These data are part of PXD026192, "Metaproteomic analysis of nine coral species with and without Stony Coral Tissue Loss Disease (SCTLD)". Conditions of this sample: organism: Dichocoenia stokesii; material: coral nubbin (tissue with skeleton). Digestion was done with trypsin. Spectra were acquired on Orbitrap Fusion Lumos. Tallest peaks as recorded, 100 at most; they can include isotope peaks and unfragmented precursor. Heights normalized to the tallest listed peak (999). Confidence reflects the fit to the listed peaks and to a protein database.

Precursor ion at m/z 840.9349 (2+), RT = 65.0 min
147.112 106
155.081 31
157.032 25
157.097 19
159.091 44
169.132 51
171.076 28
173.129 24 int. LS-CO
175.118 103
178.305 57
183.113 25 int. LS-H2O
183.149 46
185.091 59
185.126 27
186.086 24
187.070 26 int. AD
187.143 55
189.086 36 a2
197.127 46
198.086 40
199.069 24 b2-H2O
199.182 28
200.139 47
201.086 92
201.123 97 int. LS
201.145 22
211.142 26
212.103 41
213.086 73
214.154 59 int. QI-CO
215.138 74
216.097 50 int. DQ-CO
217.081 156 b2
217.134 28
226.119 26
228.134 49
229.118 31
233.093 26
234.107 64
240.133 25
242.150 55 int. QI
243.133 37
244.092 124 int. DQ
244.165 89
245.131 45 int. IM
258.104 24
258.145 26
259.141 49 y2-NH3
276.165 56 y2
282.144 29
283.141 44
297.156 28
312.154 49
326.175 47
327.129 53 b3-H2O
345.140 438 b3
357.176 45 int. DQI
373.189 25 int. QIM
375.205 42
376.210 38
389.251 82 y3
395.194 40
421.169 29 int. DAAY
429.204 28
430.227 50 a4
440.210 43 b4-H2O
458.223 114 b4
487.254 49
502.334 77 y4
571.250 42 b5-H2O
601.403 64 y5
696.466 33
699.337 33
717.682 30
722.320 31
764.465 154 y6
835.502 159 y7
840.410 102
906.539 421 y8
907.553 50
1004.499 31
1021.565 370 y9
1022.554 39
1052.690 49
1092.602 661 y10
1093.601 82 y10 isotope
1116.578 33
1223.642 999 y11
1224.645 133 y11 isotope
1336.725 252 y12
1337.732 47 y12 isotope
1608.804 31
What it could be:
1. TDQIMADAAYVILSR[Methyl] (tentative)
Neutral mass: 1679.855 Da